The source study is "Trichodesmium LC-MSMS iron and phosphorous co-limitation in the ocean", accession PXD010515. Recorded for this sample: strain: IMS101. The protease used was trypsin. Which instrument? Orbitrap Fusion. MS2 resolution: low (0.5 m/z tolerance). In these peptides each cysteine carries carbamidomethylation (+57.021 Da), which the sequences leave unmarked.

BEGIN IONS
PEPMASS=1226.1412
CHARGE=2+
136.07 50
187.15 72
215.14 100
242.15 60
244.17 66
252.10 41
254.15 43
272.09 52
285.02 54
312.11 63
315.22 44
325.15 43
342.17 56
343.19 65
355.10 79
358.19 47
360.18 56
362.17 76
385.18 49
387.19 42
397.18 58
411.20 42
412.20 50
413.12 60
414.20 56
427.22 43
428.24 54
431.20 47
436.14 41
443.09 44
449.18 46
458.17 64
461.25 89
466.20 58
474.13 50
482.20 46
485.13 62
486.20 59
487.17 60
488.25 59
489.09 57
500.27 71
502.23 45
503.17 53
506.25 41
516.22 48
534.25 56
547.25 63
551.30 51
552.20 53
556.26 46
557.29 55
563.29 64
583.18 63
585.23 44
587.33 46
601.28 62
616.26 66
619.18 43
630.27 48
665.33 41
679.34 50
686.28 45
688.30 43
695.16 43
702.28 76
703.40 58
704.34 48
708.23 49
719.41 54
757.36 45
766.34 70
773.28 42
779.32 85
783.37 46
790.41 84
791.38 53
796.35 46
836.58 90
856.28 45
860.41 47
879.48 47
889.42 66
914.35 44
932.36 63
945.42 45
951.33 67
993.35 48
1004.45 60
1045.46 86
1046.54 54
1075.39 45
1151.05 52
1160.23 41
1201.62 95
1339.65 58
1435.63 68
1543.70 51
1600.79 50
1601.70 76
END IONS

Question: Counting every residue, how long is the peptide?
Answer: Peptide length = 23 residues.

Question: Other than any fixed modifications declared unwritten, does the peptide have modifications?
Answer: Nope.

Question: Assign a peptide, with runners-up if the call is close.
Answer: TIFVSATMGPSIEIDVSSLQDLK
Conf.: high
Other possibilities: none close

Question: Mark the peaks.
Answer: a2 = 187.15; b2 = 215.14; y2-18 = 242.15; b3 = 362.17; b4 = 461.25; y4 = 503.17; b6-18 = 601.28; y5 = 616.26; y6 = 703.40; y7 = 790.41; y7 M+1 = 791.38; y8 = 889.42; y9 = 1004.45; y14 = 1543.70; y15 = 1600.79

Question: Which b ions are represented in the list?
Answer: b2, b3 and b4.

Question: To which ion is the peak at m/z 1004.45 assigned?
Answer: The peak at m/z 1004.45 is the ion y9, which here means the last 9 residues (DVSSLQDLK), charge 1+.